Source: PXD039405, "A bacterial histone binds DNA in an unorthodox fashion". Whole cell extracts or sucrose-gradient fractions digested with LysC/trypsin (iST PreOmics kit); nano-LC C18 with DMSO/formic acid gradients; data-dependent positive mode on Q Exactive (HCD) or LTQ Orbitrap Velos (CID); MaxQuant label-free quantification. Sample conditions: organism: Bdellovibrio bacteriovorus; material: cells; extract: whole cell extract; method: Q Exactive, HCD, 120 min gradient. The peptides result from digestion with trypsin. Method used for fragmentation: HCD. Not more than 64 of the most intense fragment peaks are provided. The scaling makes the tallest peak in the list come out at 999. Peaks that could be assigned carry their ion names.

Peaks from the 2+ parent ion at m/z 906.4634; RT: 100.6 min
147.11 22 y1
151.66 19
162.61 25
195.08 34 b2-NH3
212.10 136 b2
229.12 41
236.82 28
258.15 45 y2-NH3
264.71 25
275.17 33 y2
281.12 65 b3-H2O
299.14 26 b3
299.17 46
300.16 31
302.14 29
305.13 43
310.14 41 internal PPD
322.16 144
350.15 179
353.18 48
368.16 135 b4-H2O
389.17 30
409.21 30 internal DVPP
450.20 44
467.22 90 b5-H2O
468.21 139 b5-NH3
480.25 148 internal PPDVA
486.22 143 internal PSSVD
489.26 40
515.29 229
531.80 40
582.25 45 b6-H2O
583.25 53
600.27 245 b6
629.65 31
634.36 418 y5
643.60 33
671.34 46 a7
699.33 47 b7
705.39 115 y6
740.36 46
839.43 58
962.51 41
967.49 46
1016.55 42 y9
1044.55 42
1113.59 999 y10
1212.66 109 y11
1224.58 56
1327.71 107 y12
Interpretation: NPSSVDVPPDVAPYVQK
ID confidence: secure, 99%
Monoisotopic mass: 1810.9101 Da; Mass error: +1.2 ppm; Share of listed intensity explained: 69%; Cleavages seen: 10 of 16; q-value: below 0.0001; Stretches of unproven order: N1-P2, S4-V5, P9-V11, P13-V15